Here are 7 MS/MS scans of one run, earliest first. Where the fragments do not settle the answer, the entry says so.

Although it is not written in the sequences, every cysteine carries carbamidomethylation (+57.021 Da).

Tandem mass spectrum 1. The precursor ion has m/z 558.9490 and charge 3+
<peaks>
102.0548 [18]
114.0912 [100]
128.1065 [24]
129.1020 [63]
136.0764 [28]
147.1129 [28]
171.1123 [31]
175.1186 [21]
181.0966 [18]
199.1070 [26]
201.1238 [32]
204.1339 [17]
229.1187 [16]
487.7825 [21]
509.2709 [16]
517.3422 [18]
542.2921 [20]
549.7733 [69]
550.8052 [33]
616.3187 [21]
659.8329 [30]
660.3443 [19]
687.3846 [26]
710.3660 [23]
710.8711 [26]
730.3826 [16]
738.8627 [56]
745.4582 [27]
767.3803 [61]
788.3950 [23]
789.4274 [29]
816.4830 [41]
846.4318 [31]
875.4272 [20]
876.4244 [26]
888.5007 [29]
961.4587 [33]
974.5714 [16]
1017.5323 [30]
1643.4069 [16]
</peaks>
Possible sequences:
1) [Acetyl]-VGGTSDVEVNEKKDR (99%)
Source protein: 60 kDa heat shock protein, mitochondrial (HSPD1, P10809)
Peak assignments:
* 114.0912 = a(1)
* 767.3803 = y(14)^2+
* 738.8627 = y(13)^2+
* 201.1238 = VE-28 internal
* 171.1123 = a(2)
* 1017.5323 = y(8)
* 659.8329 = y(11)^2+
* 888.5007 = y(7)
* 789.4274 = y(6)
* 199.1070 = b(2)
* 710.8711 = y(12)^2+ isotope
* 710.3660 = y(12)^2+
* 175.1186 = y(1)
* 616.3187 = y(10)^2+
* 181.0966 = b(2)-18
* 102.0548 = immonium E
* 509.2709 = y(8)^2+
* 229.1187 = VE internal

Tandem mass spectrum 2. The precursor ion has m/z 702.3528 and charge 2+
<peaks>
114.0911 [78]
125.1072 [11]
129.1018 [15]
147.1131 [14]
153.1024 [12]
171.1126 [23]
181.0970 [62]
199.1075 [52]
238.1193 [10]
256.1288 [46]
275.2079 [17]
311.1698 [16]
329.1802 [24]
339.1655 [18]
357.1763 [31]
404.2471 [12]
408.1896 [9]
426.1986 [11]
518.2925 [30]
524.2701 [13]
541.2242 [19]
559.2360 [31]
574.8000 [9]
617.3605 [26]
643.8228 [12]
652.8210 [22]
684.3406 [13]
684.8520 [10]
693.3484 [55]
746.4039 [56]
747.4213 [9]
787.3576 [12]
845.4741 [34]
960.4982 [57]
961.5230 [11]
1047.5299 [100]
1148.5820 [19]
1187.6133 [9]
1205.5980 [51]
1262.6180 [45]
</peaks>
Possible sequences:
1) [Acetyl]-VGGTSDVEVNEKK (99%)
Source protein: 60 kDa heat shock protein, mitochondrial (HSPD1, P10809)
Peak assignments:
* 1047.5299 = y(9)
* 114.0911 = a(1)
* 181.0970 = b(2)-18
* 960.4982 = y(8)
* 746.4039 = y(6)
* 693.3484 = p-18^2+
* 199.1075 = b(2)
* 1205.5980 = y(11)
* 256.1288 = b(3)
* 1262.6180 = y(12)
* 845.4741 = y(7)
* 357.1763 = b(4)
* 559.2360 = b(6)
* 518.2925 = y(4)
* 617.3605 = y(5)
* 329.1802 = a(4)
* 171.1126 = a(2)
* 541.2242 = b(6)-18
* 1148.5820 = y(10)
* 339.1655 = b(4)-18
* 275.2079 = y(2)
* 129.1018 = y(1)-18
* 147.1131 = y(1)
* 524.2701 = y(9)^2+
* 404.2471 = y(3)
* 426.1986 = b(5)-18
* 238.1193 = b(3)-18

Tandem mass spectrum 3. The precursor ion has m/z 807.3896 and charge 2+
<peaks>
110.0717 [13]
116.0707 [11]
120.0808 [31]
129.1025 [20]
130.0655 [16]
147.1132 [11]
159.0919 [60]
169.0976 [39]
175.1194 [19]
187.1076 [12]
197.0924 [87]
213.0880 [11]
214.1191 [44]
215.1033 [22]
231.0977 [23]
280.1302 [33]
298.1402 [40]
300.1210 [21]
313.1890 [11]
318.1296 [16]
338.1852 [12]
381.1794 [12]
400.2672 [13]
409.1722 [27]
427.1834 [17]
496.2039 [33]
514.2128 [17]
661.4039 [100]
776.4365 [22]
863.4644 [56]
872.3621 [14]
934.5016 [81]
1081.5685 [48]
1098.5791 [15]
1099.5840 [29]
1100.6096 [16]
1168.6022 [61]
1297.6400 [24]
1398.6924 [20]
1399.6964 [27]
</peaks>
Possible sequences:
1) [Carbamyl]-TATESFASDPILYR (99%)
Source protein: Pyruvate kinase PKM (PKM, P14618)
Peak assignments:
* 661.4039 = y(5)
* 934.5016 = y(8)
* 1168.6022 = y(10)
* 863.4644 = y(7)
* 1081.5685 = y(9)
* 120.0808 = immonium F
* 1399.6964 = y(12) isotope
* 1297.6400 = y(11)
* 231.0977 = TE internal
* 776.4365 = y(6)
* 300.1210 = SDP internal
* 1398.6924 = y(12)
* 175.1194 = y(1)
* 318.1296 = TES internal
* 338.1852 = y(2)
* 213.0880 = DP internal

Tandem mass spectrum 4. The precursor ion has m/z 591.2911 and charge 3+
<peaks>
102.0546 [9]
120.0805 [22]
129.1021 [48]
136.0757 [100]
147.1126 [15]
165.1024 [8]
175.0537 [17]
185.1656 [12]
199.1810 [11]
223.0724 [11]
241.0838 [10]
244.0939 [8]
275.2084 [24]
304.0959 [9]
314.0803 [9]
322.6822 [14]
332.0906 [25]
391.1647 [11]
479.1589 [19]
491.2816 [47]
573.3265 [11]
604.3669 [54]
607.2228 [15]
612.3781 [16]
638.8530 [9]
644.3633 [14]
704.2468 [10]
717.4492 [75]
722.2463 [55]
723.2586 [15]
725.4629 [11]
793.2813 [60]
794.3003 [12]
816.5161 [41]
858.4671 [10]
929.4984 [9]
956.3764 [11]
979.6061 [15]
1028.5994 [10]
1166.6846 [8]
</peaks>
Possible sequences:
1) [Acetyl]-CEFQDAYVLLSEKK (99%)
Source protein: 60 kDa heat shock protein, mitochondrial (HSPD1, P10809)
Peak assignments:
* 136.0757 = immonium Y
* 717.4492 = y(6)
* 793.2813 = b(6)
* 722.2463 = b(5)
* 604.3669 = y(5)
* 129.1021 = y(1)-18
* 491.2816 = y(4)
* 816.5161 = y(7)
* 332.0906 = b(2)
* 275.2084 = y(2)
* 120.0805 = immonium F
* 479.1589 = b(3)
* 175.0537 = a(1)
* 147.1126 = y(1)
* 607.2228 = b(4)
* 102.0546 = immonium E
* 304.0959 = a(2)
* 314.0803 = b(2)-18
* 244.0939 = QD internal

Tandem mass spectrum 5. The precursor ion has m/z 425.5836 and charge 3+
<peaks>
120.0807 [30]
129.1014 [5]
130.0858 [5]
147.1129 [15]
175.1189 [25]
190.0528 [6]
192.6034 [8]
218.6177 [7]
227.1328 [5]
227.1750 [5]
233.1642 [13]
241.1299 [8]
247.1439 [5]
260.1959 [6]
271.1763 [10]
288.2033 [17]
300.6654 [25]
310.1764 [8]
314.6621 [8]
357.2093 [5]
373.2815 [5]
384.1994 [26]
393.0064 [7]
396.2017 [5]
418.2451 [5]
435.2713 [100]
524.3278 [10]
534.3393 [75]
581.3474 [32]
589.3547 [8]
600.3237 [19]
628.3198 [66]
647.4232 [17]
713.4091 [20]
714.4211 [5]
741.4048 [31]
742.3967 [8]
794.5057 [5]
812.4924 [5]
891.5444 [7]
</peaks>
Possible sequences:
1) [Acetyl]-ANRPFLVFIR (99%)
Source protein: Antithrombin-III (SERPINC1, P01008)
Peak assignments:
* 435.2713 = y(3)
* 534.3393 = y(4)
* 628.3198 = b(5)
* 581.3474 = y(9)^2+
* 741.4048 = b(6)
* 120.0807 = immonium F
* 384.1994 = b(3)
* 175.1189 = y(1)
* 713.4091 = a(6)
* 600.3237 = a(5)
* 288.2033 = y(2)
* 647.4232 = y(5)
* 271.1763 = y(2)-17
* 524.3278 = y(8)^2+
* 241.1299 = b(4)^2+
* 314.6621 = b(5)^2+
* 192.6034 = b(3)^2+
* 891.5444 = y(7)
* 418.2451 = y(3)-17
* 247.1439 = VF internal

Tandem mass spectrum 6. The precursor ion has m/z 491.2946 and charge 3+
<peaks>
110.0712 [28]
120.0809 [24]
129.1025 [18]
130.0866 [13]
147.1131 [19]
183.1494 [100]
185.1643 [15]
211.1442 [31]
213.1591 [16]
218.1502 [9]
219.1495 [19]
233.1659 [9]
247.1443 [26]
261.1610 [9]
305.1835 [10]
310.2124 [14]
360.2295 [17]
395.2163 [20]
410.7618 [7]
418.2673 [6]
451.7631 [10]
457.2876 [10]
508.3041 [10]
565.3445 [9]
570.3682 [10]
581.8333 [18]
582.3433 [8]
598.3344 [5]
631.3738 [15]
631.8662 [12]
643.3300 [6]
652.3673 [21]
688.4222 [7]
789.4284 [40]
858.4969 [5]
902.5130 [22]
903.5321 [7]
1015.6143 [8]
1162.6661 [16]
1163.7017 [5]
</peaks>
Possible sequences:
1) PIVFIIHSFLSAK (99%)
Source protein: Beta-1-syntrophin (SNTB1, Q13884)
Peak assignments:
* 183.1494 = a(2)
* 789.4284 = y(7)
* 211.1442 = b(2)
* 110.0712 = immonium H
* 247.1443 = VF internal
* 120.0809 = immonium F
* 902.5130 = y(8)
* 652.3673 = y(6)
* 395.2163 = y(7)^2+
* 219.1495 = VF-28 internal
* 147.1131 = y(1)
* 129.1025 = y(1)-18
* 581.8333 = y(10)^2+
* 360.2295 = IVF internal
* 213.1591 = IV internal
* 1162.6661 = y(10)
* 631.3738 = y(11)^2+
* 185.1643 = IV-28 internal
* 310.2124 = b(3)
* 130.0866 = y(1)-17
* 457.2876 = b(4)
* 570.3682 = b(5)
* 508.3041 = y(9)^2+
* 305.1835 = y(3)
* 451.7631 = y(8)^2+
* 233.1659 = FI-28 internal
* 565.3445 = y(5)
* 261.1610 = FI internal
* 218.1502 = y(2)
* 410.7618 = b(7)^2+
* 418.2673 = y(4)

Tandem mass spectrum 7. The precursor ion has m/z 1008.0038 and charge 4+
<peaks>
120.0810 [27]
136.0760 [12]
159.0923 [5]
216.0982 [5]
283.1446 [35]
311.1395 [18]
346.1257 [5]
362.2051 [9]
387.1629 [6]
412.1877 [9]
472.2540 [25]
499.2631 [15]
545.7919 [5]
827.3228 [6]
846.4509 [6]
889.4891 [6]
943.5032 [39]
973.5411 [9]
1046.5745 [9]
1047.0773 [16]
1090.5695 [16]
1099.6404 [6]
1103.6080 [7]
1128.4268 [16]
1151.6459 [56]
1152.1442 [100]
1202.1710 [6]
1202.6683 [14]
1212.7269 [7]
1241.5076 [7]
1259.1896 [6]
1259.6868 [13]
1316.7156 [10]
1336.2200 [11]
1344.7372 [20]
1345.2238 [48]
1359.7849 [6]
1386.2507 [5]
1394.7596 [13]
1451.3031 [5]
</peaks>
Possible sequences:
1) FYTEDGNWDLVGN[Deamidated]NTPIFFIRDPILFPSFIHSQK (50%)
2) FYTEDGNWDLVGNN[Deamidated]TPIFFIRDPILFPSFIHSQK (35%)
3) other (15%)
The fragments leave the site open.
Source protein: Catalase (CAT, P04040)
Peak assignments (top candidate):
* 1152.1442 = y(19)^2+ isotope
* 1151.6459 = y(19)^2+
* 1345.2238 = y(23)^2+
* 943.5032 = y(8)
* 283.1446 = a(2)
* 120.0810 = immonium F
* 472.2540 = y(8)^2+
* 311.1395 = b(2)
* 1090.5695 = y(9)
* 1047.0773 = y(17)^2+ isotope
* 1128.4268 = b(9)
* 499.2631 = y(4)
* 1202.6683 = y(20)^2+ isotope
* 1259.6868 = y(21)^2+ isotope
* 1394.7596 = y(24)^2+
* 136.0760 = immonium Y
* 1336.2200 = y(23)-18^2+
* 362.2051 = y(3)
* 412.1877 = b(3)
* 1046.5745 = y(17)^2+
* 1241.5076 = b(10)
* 846.4509 = y(7)
* 1202.1710 = y(20)^2+
* 1259.1896 = y(21)^2+
* 827.3228 = b(7)
* 159.0923 = immonium W
* 1451.3031 = y(25)^2+
* 1386.2507 = y(24)-17^2+
* 545.7919 = y(9)^2+
* 346.1257 = TED internal
* 216.0982 = NT internal

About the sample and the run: The sample was sourced from Homo sapiens. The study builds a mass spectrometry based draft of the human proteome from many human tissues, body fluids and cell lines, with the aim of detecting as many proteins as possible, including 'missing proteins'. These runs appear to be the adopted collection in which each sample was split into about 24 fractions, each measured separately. Proteins were digested with trypsin. Fragmentation technique: HCD.